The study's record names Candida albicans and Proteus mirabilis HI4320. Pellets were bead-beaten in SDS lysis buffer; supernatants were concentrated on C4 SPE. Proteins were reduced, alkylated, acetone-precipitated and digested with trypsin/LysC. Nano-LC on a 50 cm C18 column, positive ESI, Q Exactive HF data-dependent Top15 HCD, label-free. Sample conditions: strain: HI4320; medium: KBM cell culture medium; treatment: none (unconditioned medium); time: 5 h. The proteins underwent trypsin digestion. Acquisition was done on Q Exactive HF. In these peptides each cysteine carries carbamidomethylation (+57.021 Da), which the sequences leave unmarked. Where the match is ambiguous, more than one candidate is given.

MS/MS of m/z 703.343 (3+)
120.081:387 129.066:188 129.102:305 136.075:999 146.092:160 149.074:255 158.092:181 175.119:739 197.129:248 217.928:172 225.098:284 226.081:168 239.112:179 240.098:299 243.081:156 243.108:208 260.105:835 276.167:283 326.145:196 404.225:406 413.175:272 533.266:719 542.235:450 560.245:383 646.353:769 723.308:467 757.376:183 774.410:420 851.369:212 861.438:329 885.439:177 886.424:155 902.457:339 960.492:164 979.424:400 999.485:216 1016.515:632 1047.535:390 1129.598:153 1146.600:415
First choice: STHSFYQQINQQLEQTR, probability 99%
Chemical formula: C90H138N28O31
Theoretical neutral mass: 2107.0083 Da
Intensity explained: 69%
Bond coverage: 14 of 16
Protein: 2-amino-3-ketobutyrate coenzyme A ligase (kbl, B4F133)
Residues: 2-18
Peak identities: y_1 = 175.12 | y_2 = 276.17 | y_3 = 404.23 | y_4 = 533.27 | y_5 = 646.35 | y_6 = 774.41 | y_7 = 902.46 | y_8 = 1016.52 | y_9 = 1129.60 | b_3 = 326.15 | b_4 = 413.18 | b_5 = 560.25 | b_6 = 723.31 | b_7 = 851.37 | b_8 = 979.42 | y_1-NH3 = 158.09 | y_6-NH3 = 757.38 | y_7-NH3 = 885.44 | y_8-NH3 = 999.49 | b_5-H2O = 542.24 | HS internal = 225.10 | TH internal = 239.11 | NQ internal = 243.11 | imm(F) = 120.08 | imm(Y) = 136.08